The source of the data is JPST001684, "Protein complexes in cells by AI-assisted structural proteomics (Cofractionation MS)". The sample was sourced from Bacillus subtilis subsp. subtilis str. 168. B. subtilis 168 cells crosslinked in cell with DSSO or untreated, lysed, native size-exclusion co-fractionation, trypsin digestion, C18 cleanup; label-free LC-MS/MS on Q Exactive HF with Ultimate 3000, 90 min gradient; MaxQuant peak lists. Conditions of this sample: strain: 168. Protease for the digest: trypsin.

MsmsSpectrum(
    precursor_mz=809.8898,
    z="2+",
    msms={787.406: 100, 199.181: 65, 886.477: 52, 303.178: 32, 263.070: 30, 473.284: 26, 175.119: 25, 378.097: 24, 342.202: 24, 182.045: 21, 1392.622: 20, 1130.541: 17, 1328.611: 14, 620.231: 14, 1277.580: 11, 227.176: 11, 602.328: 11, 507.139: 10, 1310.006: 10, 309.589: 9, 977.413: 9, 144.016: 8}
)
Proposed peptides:
  LIDM(+15.99)DEVGQEAVQR | 99%
PTMs: oxidation on M4 | Calculated mass: 1617.7668 Da | Precursor error: -1.1 ppm | Matched intensity: 87% | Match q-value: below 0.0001 | From protein: ATP-dependent protease ATPase subunit ClpY (clpY, P39778) | Position in protein: 256-269 | Observed mass: 1617.765 Da | Residues the ladder does not order: D5-E6, G8-Q9, A11-V12
Assigned peaks: y7 at 787.406; a2 at 199.181; y8 at 886.477; y2 at 303.178; internal DM(+15.99) at 263.070; y4 at 473.284; y1 at 175.119; internal DM(+15.99)D at 378.097; b3 at 342.202; y12 at 1392.622; y10 at 1130.541; y12-CH4SO at 1328.611; y11 at 1277.580; b2 at 227.176; y5 at 602.328; internal DM(+15.99)DE at 507.139